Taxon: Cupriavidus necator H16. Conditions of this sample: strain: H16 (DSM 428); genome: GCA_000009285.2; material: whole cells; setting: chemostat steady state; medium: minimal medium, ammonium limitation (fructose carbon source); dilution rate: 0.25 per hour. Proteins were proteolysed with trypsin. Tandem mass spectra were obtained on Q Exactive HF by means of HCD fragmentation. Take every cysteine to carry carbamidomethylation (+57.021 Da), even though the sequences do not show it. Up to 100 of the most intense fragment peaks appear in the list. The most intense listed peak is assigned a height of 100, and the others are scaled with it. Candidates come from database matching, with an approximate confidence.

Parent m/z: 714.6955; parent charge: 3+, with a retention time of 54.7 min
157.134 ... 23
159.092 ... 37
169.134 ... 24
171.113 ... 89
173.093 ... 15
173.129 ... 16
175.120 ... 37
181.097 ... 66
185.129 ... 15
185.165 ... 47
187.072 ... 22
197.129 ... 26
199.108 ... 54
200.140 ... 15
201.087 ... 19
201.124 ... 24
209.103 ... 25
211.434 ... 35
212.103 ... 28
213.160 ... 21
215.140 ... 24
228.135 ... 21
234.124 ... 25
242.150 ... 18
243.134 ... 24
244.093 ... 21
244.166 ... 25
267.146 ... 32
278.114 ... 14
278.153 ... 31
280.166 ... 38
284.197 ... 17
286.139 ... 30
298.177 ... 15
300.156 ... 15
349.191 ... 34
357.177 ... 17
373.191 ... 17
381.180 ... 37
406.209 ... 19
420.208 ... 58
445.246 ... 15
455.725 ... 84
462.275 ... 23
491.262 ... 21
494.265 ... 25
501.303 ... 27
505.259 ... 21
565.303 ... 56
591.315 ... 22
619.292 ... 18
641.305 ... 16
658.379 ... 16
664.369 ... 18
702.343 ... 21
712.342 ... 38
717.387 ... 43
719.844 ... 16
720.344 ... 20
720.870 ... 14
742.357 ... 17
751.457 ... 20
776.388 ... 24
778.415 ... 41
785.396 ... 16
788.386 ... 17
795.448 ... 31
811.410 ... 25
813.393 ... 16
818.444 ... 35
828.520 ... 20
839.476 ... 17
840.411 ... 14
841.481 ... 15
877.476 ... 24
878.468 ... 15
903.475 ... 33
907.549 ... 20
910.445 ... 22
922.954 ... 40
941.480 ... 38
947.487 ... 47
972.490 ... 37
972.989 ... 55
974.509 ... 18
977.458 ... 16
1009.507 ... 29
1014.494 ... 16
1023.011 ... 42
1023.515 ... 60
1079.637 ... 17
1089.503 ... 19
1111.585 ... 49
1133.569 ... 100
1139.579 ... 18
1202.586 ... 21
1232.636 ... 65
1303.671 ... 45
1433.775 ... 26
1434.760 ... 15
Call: PTVFEQHAVWENLELAMK
Assignment confidence: 0.99
Chemical formula: C98H148N24O28S
Precursor mass error: +1.5 ppm
Intensity explained: 53%
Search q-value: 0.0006
Taxon: Cupriavidus necator
Neutral mass: 2141.065 Da
Order taken from the database: E5-Q6, M17-K18
Fragment matches:
- 157.13: internal LA-CO
- 159.09: immonium W
- 171.11: a2+
- 173.13: internal TV-CO
- 181.10: b2-H2O+
- 185.13: internal LA
- 199.11: b2+
- 200.14: internal NL-CO
- 201.12: internal TV
- 209.10: internal HA
- 215.14: internal LE-CO
- 228.14: internal NL
- 243.13: internal LE
- 244.09: internal EN
- 278.15: y2+
- 280.17: b3-H2O+
- 298.18: b3+
- 349.19: y3+
- 357.18: internal ENL
- 420.21: b7++
- 445.25: b4+
- 455.73: b8++
- 462.28: y4+
- 505.26: b9++
- 591.32: y5+
- 702.34: b6+
- 719.84: b12++
- 720.34: b12++ isotope
- 720.87: y12++
- 776.39: b13++
- 818.44: y7+
- 840.41: y14-H2O++
- 910.45: b8+
- 922.95: y15++
- 947.49: y8+
- 972.49: y16++
- 972.99: y16++ isotope
- 1009.51: b9+
- 1014.49: y17-NH3++
- 1023.01: y17++
- 1023.52: y17++ isotope
- 1133.57: y9+
- 1232.64: y10+
- 1303.67: y11+